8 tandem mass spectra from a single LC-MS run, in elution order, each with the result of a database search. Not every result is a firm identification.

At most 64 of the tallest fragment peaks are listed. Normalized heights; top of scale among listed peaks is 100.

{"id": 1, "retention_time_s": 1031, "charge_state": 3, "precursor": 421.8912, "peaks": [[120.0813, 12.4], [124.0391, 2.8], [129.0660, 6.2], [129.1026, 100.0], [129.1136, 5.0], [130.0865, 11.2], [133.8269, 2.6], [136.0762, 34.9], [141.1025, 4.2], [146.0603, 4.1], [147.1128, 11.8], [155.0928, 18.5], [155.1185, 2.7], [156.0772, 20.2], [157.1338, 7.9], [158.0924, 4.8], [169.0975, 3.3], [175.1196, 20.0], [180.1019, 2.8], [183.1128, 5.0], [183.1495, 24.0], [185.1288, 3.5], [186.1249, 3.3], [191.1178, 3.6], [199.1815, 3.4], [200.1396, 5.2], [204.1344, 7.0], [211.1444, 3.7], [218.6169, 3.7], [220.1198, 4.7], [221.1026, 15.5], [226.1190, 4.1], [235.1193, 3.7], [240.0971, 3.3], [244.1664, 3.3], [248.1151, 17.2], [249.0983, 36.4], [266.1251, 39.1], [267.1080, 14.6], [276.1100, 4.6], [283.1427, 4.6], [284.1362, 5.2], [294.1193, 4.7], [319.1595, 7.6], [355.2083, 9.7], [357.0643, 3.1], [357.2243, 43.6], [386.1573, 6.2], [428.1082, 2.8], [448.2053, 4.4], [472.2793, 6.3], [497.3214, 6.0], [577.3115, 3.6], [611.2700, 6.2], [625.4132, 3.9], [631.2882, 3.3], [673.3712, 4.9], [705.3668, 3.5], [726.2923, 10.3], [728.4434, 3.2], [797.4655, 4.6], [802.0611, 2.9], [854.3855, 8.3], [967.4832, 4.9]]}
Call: AKPIKDYEGDK
Estimated probability: 0.98
Modifications: none
Theoretical neutral mass: 1262.6507 Da
Precursor error: +0.9 ppm
Termini: one end was not made by the enzyme
Order not shown by the fragments: A1-K2, G9-D10
Ions assigned:
* 129.1026 = y1-H2O
* 136.0762 = imm. Y
* 147.1128 = y1
* 130.0865 = y1-NH3
* 726.2923 = y6
* 854.3855 = y7
* 319.1595 = y3
* 611.2700 = y5
* 200.1396 = b2
* 183.1128 = b2-NH3
* 967.4832 = y8
* 448.2053 = y4

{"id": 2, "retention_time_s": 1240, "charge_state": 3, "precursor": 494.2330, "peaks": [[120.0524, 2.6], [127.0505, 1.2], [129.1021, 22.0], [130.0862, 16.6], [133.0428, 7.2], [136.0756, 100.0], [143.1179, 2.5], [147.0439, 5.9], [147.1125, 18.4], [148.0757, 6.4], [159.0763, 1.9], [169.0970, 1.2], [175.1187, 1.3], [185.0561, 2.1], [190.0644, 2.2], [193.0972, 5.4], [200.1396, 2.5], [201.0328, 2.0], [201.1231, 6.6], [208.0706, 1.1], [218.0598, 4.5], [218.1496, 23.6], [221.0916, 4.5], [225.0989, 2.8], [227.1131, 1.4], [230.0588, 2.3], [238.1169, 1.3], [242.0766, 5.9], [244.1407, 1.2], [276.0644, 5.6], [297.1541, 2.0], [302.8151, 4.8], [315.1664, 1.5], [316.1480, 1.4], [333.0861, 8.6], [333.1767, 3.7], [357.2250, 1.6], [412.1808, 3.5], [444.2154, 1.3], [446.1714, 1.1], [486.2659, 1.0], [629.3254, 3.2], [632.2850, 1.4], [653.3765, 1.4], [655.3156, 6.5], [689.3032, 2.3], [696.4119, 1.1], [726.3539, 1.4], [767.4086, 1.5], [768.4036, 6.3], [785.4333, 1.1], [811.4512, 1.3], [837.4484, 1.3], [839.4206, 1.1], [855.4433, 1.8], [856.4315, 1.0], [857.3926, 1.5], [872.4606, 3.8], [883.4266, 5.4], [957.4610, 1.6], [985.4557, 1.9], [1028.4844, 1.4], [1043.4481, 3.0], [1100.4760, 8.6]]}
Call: YGC[Carbamidomethyl]DISRPAQN[Deamidated]AK
Estimated probability: 0.99
Modifications: carbamidomethylation on C3 and deamidation on N11
Theoretical neutral mass: 1479.6776 Da
Precursor error: -0.3 ppm
Order not shown by the fragments: Y1-G2, C3-I5, P8-Q10
Ions assigned:
* 136.0756 = imm. Y
* 218.1496 = y2
* 129.1021 = y1-H2O
* 147.1125 = y1
* 130.0862 = y1-NH3
* 333.0861 = internal GC[Carbamidomethyl]D
* 133.0428 = imm. C(cam)
* 201.1231 = y2-NH3
* 768.4036 = y7-NH3
* 276.0644 = internal C[Carbamidomethyl]D
* 193.0972 = a2
* 218.0598 = internal GC[Carbamidomethyl]
* 221.0916 = b2
* 872.4606 = y8
* 333.1767 = y3
* 412.1808 = internal PAQN[Deamidated]
* 629.3254 = y6
* 200.1396 = y2-H2O
* 190.0644 = internal GC[Carbamidomethyl]-CO
* 297.1541 = internal PAQ
* 855.4433 = y8-NH3
* 357.2250 = internal ISR
* 315.1664 = y6++
* 316.1480 = y3-NH3
* 444.2154 = y4-NH3
* 169.0970 = internal PA
* 244.1407 = internal SR
* 446.1714 = internal GC[Carbamidomethyl]DI
* 785.4333 = y7

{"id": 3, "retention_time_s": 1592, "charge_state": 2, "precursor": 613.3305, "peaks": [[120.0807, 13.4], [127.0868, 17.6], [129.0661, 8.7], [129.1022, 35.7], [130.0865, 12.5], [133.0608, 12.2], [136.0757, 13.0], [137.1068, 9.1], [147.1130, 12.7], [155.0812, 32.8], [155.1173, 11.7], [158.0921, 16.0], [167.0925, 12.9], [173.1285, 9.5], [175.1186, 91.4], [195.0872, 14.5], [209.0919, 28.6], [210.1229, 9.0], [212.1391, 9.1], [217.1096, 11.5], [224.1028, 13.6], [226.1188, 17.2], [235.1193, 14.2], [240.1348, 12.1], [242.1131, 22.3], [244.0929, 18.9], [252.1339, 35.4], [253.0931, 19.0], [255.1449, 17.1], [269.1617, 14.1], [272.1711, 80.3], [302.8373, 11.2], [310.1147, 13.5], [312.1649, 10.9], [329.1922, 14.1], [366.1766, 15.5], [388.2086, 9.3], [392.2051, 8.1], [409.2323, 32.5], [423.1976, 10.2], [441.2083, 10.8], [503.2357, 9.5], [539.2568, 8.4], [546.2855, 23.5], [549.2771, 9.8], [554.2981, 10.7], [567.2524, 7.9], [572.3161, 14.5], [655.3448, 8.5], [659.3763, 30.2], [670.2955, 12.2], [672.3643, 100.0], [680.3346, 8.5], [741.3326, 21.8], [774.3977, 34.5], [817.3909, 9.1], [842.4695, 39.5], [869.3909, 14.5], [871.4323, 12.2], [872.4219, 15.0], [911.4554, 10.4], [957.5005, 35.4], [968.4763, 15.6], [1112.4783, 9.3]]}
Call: [Delta:H(2)C(2)]-NKDGIPATVER
Estimated probability: 0.80
Runners-up: something unlisted, probability 0.20
Ions assigned:
* 672.3643 = y6
* 175.1186 = y1
* 842.4695 = y8
* 957.5005 = y9
* 252.1339 = b2-NH3
* 158.0921 = y1-NH3
* 366.1766 = b3-H2O
* 269.1617 = b2
* 441.2083 = b4
* 554.2981 = b5
* 423.1976 = b4-H2O
* 655.3448 = y6-NH3

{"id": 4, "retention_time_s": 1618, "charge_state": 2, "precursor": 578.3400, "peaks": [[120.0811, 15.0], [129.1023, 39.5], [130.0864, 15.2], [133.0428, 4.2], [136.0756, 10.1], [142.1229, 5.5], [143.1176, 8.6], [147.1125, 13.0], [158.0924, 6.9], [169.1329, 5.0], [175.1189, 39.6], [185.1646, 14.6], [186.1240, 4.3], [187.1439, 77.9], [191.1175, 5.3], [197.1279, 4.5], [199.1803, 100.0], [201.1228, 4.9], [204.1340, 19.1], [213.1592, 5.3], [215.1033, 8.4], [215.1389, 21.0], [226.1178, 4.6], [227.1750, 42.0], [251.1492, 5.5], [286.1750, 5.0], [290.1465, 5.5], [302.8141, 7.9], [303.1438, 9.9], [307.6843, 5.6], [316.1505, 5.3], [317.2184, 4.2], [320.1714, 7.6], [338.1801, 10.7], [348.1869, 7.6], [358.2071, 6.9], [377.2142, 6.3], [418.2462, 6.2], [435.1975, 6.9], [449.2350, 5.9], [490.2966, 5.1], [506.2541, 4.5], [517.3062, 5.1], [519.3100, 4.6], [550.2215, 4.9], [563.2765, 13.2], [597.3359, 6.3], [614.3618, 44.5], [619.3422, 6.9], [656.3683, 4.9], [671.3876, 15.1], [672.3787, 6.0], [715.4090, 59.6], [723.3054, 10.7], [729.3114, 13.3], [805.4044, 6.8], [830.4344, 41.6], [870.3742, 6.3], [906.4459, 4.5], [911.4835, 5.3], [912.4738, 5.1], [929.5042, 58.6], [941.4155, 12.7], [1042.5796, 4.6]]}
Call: IIVDTPVKDR
Estimated probability: 0.99
Modifications: none
Theoretical neutral mass: 1154.6659 Da
Precursor error: -0.4 ppm
Termini: one end was not made by the enzyme
Order not shown by the fragments: V7-K8
Ions assigned:
* 199.1803 = a2
* 715.4090 = y6
* 929.5042 = y8
* 614.3618 = y5
* 227.1750 = b2
* 830.4344 = y7
* 175.1189 = y1
* 185.1646 = internal IV-CO
* 215.1033 = internal VD
* 158.0924 = y1-NH3
* 358.2071 = y6++
* 597.3359 = y5-NH3
* 307.6843 = y5++
* 290.1465 = y2
* 213.1592 = internal IV
* 316.1505 = internal VDT
* 517.3062 = y4
* 912.4738 = y8-NH3
* 169.1329 = internal PV-CO
* 1042.5796 = y9
* 197.1279 = internal PV

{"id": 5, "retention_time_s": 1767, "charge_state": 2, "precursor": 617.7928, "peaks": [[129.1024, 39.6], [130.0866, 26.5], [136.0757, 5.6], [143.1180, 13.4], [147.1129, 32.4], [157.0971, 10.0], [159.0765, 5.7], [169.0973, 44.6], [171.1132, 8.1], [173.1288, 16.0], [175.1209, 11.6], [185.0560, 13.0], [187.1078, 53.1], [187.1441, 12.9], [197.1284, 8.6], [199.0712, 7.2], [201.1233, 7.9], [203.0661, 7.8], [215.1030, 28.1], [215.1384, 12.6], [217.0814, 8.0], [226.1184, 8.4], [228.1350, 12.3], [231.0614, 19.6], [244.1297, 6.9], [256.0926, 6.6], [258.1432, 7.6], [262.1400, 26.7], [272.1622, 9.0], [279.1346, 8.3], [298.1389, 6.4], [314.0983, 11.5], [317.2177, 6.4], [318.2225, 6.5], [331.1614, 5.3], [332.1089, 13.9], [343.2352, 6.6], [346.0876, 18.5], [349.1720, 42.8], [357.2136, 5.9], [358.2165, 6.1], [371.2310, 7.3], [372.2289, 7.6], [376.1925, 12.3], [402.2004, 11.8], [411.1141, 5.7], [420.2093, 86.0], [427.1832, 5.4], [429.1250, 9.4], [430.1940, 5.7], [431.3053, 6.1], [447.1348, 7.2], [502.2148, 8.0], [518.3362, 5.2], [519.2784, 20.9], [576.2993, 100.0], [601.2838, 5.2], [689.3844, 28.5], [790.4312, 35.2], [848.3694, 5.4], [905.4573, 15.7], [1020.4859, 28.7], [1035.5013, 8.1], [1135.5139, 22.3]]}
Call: VDN[Deamidated]DTLGVASDK
Estimated probability: 0.99
Modifications: deamidation on N3
Theoretical neutral mass: 1233.5725 Da
Precursor error: -1.2 ppm
Order not shown by the fragments: none
Ions assigned:
* 576.2993 = y6
* 420.2093 = y4
* 187.1078 = a2
* 349.1720 = y3
* 129.1024 = y1-H2O
* 790.4312 = y8
* 147.1129 = y1
* 1020.4859 = y10
* 689.3844 = y7
* 215.1030 = b2
* 262.1400 = y2
* 130.0866 = y1-NH3
* 1135.5139 = y11
* 519.2784 = y5
* 231.0614 = internal DN[Deamidated]
* 346.0876 = internal DN[Deamidated]D
* 905.4573 = y9
* 332.1089 = internal N[Deamidated]DT
* 143.1180 = internal LG-CO
* 185.0560 = internal SD-H2O
* 187.1441 = internal TL-CO
* 215.1384 = internal TL
* 228.1350 = internal GVA
* 402.2004 = y4-H2O
* 314.0983 = internal N[Deamidated]DT-H2O
* 157.0971 = internal GV
* 272.1622 = internal TLG
* 197.1284 = internal TL-H2O
* 171.1132 = internal LG
* 217.0814 = internal DT
* 203.0661 = internal SD
* 258.1432 = internal VAS
* 371.2310 = internal TLGV
* 447.1348 = internal DN[Deamidated]DT
* 199.0712 = internal DT-H2O
* 244.1297 = y2-H2O
* 159.0765 = internal AS
* 331.1614 = y3-H2O

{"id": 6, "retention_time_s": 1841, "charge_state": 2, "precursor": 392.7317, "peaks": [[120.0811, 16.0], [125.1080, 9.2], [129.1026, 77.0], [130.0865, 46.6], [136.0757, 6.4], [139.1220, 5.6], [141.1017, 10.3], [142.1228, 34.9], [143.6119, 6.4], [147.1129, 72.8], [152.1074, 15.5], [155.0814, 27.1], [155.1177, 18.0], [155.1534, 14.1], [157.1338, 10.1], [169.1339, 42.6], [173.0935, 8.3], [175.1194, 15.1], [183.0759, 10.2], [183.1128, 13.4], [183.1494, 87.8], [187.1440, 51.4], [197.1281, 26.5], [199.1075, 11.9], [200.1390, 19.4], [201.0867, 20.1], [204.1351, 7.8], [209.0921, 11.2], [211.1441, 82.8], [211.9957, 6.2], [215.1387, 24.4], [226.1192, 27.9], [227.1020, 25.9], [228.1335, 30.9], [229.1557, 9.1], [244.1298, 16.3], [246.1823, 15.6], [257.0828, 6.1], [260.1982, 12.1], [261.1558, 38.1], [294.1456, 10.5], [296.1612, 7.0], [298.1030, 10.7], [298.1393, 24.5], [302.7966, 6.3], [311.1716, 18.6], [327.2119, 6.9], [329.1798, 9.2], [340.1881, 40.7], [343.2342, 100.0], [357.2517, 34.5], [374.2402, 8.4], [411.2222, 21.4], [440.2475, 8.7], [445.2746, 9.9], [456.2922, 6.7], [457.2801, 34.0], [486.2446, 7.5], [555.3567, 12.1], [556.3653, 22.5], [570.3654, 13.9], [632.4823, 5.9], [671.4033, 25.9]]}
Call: [Delta:H(2)C(2)]-IAEAINK
Estimated probability: 0.90
Modifications: an acetaldehyde adduct on the N-terminus
Theoretical neutral mass: 783.4491 Da
Precursor error: -0.3 ppm
Order not shown by the fragments: I1-A2
Ions assigned:
* 183.1494 = a2
* 211.1441 = b2
* 129.1026 = y1-H2O
* 147.1129 = y1
* 130.0865 = y1-NH3
* 340.1881 = b3
* 261.1558 = y2
* 411.2222 = b4
* 244.1298 = y2-NH3
* 445.2746 = y4
* 374.2402 = y3

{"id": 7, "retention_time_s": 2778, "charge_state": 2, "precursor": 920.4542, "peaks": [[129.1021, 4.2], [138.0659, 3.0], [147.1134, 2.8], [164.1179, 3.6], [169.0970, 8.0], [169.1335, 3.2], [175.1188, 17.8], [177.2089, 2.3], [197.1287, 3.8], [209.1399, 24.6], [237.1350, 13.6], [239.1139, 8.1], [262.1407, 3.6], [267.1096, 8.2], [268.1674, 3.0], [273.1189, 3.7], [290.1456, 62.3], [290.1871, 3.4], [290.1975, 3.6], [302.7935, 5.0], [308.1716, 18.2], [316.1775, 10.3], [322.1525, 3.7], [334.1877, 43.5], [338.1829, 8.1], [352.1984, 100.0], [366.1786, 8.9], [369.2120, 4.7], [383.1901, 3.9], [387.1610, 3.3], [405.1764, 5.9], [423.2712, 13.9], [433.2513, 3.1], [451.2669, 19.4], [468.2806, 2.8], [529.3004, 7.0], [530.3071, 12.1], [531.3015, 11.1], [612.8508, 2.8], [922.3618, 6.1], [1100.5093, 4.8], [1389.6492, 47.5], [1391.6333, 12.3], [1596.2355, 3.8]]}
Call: ITHVPTGLVTQC[Carbamidomethyl]QN[Deamidated]DR
Estimated probability: 0.90
Modifications: carbamidomethylation on C12 and deamidation on N14
Theoretical neutral mass: 1838.8945 Da
Precursor error: -0.4 ppm
Order not shown by the fragments: I1-H3, P5-V9, T10-Q13
Ions assigned:
* 352.1984 = b3
* 290.1456 = y2
* 1389.6492 = y12
* 334.1877 = b3-H2O
* 209.1399 = internal HV-CO
* 451.2669 = b4
* 175.1188 = y1
* 423.2712 = a4
* 237.1350 = internal HV
* 530.3071 = b5-H2O
* 338.1829 = internal THV
* 239.1139 = internal TH
* 922.3618 = y7
* 405.1764 = y3
* 369.2120 = internal PTGL
* 197.1287 = b2-H2O
* 273.1189 = y2-NH3
* 387.1610 = y3-H2O
* 433.2513 = b4-H2O
* 468.2806 = internal PTGLV

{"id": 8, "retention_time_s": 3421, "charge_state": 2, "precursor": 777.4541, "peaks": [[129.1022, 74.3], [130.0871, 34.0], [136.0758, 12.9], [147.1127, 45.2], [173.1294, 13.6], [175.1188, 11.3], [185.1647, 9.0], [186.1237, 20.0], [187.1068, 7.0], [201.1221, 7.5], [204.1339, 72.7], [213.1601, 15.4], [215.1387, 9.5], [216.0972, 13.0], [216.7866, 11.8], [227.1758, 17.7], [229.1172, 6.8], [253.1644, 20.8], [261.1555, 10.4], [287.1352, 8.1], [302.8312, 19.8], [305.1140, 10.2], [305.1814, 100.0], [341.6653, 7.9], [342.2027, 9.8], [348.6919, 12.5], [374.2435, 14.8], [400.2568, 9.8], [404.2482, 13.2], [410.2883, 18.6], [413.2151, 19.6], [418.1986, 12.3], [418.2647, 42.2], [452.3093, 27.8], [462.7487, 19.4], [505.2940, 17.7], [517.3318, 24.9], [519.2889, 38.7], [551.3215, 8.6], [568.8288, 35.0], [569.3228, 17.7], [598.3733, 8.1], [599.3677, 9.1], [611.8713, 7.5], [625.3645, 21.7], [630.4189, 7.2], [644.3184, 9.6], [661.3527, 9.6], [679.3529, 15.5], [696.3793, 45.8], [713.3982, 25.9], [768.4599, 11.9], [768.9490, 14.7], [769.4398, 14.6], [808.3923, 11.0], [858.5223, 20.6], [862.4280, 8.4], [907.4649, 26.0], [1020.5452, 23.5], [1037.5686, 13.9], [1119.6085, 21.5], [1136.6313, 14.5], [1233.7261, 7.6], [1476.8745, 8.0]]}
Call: [Delta:H(2)C(2)]-IRREDEVIVLTGK
Estimated probability: 0.35
Runners-up: something unlisted, probability 0.65
Ions assigned:
* 305.1814 = y3
* 129.1022 = y1-H2O
* 204.1339 = y2
* 696.3793 = b5
* 147.1127 = y1
* 418.2647 = y4
* 519.2889 = b8++
* 568.8288 = b9++
* 130.0871 = y1-NH3
* 452.3093 = b3
* 907.4649 = b7-NH3
* 517.3318 = y5
* 1020.5452 = b8-NH3
* 625.3645 = b10++
* 1119.6085 = b9-NH3
* 858.5223 = y8
* 186.1237 = y2-H2O
* 413.2151 = b6++
* 462.7487 = b7++
* 679.3529 = b5-NH3
* 213.1601 = internal VI
* 768.9490 = precursor-NH3++
* 1136.6313 = b9
* 1037.5686 = b8
* 768.4599 = precursor-H2O++
* 808.3923 = b6-NH3
* 400.2568 = y4-H2O
* 342.2027 = internal EVI
* 215.1387 = internal LT
* 185.1647 = internal VI-CO
* 201.1221 = internal EV-CO
* 630.4189 = y6
* 187.1068 = y2-NH3
* 229.1172 = internal EV

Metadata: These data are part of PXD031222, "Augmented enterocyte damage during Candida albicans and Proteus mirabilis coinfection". The study covers Candida albicans and Proteus mirabilis HI4320. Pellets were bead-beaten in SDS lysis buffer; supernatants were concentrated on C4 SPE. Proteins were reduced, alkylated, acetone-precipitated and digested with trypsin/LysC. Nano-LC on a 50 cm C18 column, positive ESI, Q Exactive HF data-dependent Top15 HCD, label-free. Experimental condition: strain: HI4320; medium: KBM cell culture medium; treatment: none (unconditioned medium); time: 5 h. Cleavage enzyme: trypsin. Instrument: Q Exactive HF.